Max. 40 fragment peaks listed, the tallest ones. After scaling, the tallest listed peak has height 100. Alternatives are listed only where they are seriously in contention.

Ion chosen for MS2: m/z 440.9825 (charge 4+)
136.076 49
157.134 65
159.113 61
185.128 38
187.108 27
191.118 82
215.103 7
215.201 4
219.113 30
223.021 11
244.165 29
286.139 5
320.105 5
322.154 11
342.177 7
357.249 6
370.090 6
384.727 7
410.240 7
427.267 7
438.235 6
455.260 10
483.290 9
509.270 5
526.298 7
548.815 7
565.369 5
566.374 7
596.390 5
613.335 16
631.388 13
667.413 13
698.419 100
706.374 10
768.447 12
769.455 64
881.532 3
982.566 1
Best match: SVYWENTLHSLKQR
Chance of being right: 99%
Monoisotopic mass: 1759.9006 Da; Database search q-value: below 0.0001; Protein match: Nuclear pore complex protein Nup107 (Nup107, Q8BH74); Position in protein: 295-308; Measured neutral mass: 1759.901 Da; Stretches of unproven order: S1-V2, N6-T7, S10-R14
Fragment assignments: immonium Y = 136.076, a2 = 159.113, b2 = 187.108, y6^2 = 384.727, y9^2 = 548.815, y10^2 = 613.335, y5 = 631.388, y11^2 = 706.374, y6 = 768.447, y7 = 881.532
Another precursor seems to contribute: LAGGLNLPK, charge 2, m/z 441.77; its peaks: b2 = 185.128, y2 = 244.165, y3 = 357.249, b6 = 526.298, y7 = 698.419, y8 = 769.455

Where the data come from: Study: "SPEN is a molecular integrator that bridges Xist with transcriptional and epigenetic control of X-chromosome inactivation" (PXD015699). The biological material was derived from Mus musculus. The protein sample was treated with trypsin for digestion. Instrument and fragmentation method: Q Exactive HF-X, HCD.